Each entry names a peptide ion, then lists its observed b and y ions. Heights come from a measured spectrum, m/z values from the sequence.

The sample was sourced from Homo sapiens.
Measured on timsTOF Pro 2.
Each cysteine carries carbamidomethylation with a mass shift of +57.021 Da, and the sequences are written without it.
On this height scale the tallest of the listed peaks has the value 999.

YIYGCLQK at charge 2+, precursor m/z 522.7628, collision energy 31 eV
mass=388.255, height=398 (y3)
mass=548.286, height=195 (y4)
mass=605.308, height=935 (y5)
mass=768.371, height=999 (y6)
mass=770.354, height=192 (b6)
mass=881.455, height=302 (y7)

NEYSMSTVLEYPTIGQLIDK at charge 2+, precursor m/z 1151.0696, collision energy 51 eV
mass=244.093, height=999 (b2)
mass=262.140, height=614 (y2)
mass=375.224, height=999 (y3)
mass=407.156, height=747 (b3)
mass=488.308, height=684 (y4)
mass=494.188, height=826 (b4)
mass=616.366, height=559 (y5)
mass=625.229, height=779 (b5)
mass=673.388, height=787 (y6)
mass=712.261, height=677 (b6)
mass=813.308, height=779 (b7)
mass=887.520, height=559 (y8)
mass=912.377, height=739 (b8)
mass=984.572, height=700 (y9)
mass=1025.461, height=362 (b9)
mass=1147.636, height=614 (y10)
mass=1154.503, height=433 (b10)
mass=1276.678, height=322 (y11)
mass=1317.567, height=496 (b11)
mass=1389.762, height=724 (y12)
mass=1488.831, height=692 (y13)
mass=1515.667, height=268 (b13)
mass=1589.879, height=440 (y14)

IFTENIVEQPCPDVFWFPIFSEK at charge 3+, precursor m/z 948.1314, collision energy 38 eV
mass=600.808, height=999 (y9^2)
mass=605.293, height=87 (b5)
mass=718.377, height=502 (b6)
mass=720.393, height=281 (y6)
mass=756.382, height=290 (y12^2)
mass=817.445, height=419 (b7)
mass=836.397, height=580 (y13^2)
mass=867.461, height=424 (y7)
mass=884.924, height=198 (y14^2)
mass=946.488, height=97 (b8)
mass=948.953, height=428 (y15^2)
mass=1053.540, height=285 (y8)
mass=1063.009, height=304 (y17^2)
mass=1074.547, height=336 (b9)
mass=1200.609, height=157 (y9)
mass=1331.630, height=51 (b11)
mass=1511.757, height=557 (y12)

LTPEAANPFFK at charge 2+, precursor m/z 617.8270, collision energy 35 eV
mass=538.302, height=903 (y4)
mass=652.345, height=712 (y5)
mass=723.382, height=999 (y6)
mass=794.404, height=765 (b8)
mass=923.462, height=765 (y8)
mass=941.473, height=574 (b9)
mass=1020.515, height=425 (y9)

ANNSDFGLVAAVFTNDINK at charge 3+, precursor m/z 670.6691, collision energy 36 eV
mass=603.310, height=999 (y5)
mass=704.357, height=666 (y6)
mass=819.363, height=433 (b8)
mass=851.426, height=621 (y7)
mass=918.432, height=921 (b9)
mass=950.494, height=777 (y8)
mass=1092.568, height=810 (y10)

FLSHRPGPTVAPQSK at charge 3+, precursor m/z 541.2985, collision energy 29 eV
mass=234.145, height=395 (y2)
mass=261.160, height=242 (b2)
mass=265.650, height=496 (y5^2)
mass=369.706, height=563 (b6^2)
mass=414.235, height=358 (y8^2)
mass=459.256, height=354 (y4)
mass=485.251, height=496 (b4)
mass=491.272, height=298 (y10^2)
mass=497.267, height=544 (b9^2)
mass=530.293, height=485 (y5)
mass=546.801, height=227 (b10^2)
mass=569.322, height=432 (y11^2)
mass=582.320, height=108 (b11^2)
mass=629.362, height=212 (y6)
mass=637.852, height=414 (y12^2)
mass=641.352, height=253 (b5)
mass=681.368, height=999 (y13^2)
mass=694.875, height=410 (b13^2)
mass=737.910, height=619 (y14^2)
mass=738.391, height=380 (b14^2)
mass=738.405, height=619 (b6)
mass=795.426, height=343 (b7)
mass=827.462, height=253 (y8)
mass=884.484, height=320 (y9)
mass=981.536, height=291 (y10)
mass=1092.595, height=119 (b10)
mass=1137.637, height=186 (y11)
mass=1163.632, height=145 (b11)

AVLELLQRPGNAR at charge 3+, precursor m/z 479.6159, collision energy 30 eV
mass=399.720, height=999 (y7^2)
mass=456.262, height=702 (y8^2)
mass=512.804, height=780 (y9^2)
mass=514.273, height=322 (y5)
mass=577.325, height=793 (y10^2)
mass=633.867, height=896 (y11^2)
mass=670.374, height=445 (y6)
mass=911.517, height=741 (y8)
mass=1153.644, height=58 (y10)

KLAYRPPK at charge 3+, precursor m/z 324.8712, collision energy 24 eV
mass=341.218, height=430 (y3)
mass=365.224, height=398 (b6^2)
mass=366.214, height=440 (y6^2)
mass=422.756, height=401 (y7^2)
mass=476.287, height=210 (b4)
mass=497.319, height=378 (y4)
mass=632.388, height=200 (b5)
mass=660.383, height=999 (y5)
mass=731.420, height=437 (y6)
mass=844.504, height=217 (y7)

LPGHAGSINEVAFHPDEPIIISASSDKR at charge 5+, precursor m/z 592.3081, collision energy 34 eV
mass=303.214, height=746 (y2)
mass=375.691, height=999 (y7^2)
mass=418.241, height=67 (y3)
mass=476.262, height=453 (b5)
mass=505.273, height=353 (y4)
mass=533.283, height=500 (b6)
mass=592.305, height=480 (y5)
mass=593.843, height=533 (y11^2)
mass=620.315, height=673 (b7)
mass=663.342, height=793 (y6)
mass=733.399, height=67 (b8)
mass=750.374, height=986 (y7)
mass=764.389, height=233 (b15^2)
mass=764.404, height=60 (y14^2)
mass=863.458, height=420 (y8)
mass=886.424, height=686 (b17^2)
mass=906.468, height=466 (y16^2)
mass=934.950, height=519 (b18^2)
mass=976.485, height=306 (b10)
mass=976.542, height=573 (y9)
mass=991.492, height=500 (b19^2)
mass=991.521, height=806 (y18^2)
mass=1146.590, height=153 (b12)
mass=1293.659, height=260 (b13)
mass=1315.722, height=186 (y12)

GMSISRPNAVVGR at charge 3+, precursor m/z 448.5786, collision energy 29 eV
mass=276.101, height=123 (b3)
mass=331.209, height=123 (y3)
mass=356.709, height=185 (y7^2)
mass=422.211, height=130 (b8^2)
mass=430.277, height=182 (y4)
mass=434.759, height=185 (y8^2)
mass=478.275, height=268 (y9^2)
mass=501.314, height=126 (y5)
mass=534.817, height=308 (y10^2)
mass=578.333, height=999 (y11^2)
mass=615.357, height=94 (y6)
mass=643.854, height=97 (y12^2)
mass=712.410, height=305 (y7)

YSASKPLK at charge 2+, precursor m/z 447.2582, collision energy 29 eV
mass=260.197, height=38 (y2)
mass=357.250, height=295 (y3)
mass=485.345, height=202 (y4)
mass=572.377, height=110 (y5)
mass=643.414, height=999 (y6)
mass=730.446, height=400 (y7)
mass=747.404, height=38 (b7)